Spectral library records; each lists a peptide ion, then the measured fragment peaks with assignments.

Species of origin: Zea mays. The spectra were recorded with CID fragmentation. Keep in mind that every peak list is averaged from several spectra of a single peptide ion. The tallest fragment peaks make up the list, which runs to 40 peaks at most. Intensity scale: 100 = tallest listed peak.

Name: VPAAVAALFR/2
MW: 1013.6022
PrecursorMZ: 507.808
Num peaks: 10
240.130 9 internal PAA
311.200 8 a4
339.197 9 b4
435.265 6 y3
458.267 40 y9²⁺
577.336 58 y5
676.404 46 y6
747.441 86 y7
818.478 100 y8
915.527 24 y9
Estimated probability: 99%

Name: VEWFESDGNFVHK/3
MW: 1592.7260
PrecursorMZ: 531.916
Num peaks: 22
284.168 24 y2
288.130 17 internal EW-CO
289.131 18
306.155 17
316.121 14 internal EW
530.301 21 y4
590.265 38 y10²⁺
644.343 17 y5
674.792 35 y11-NH3²⁺
683.307 20 y11²⁺
701.363 51 y6
746.340 21
757.315 17
816.388 34 y7
853.364 38
885.411 16 y8-H2O
886.392 18 y8-NH3
903.418 100 y8
1014.453 17 y9-H2O
1015.446 18 y9-H2O iso1
1032.459 72 y9
1179.528 43 y10
Estimated probability: 99%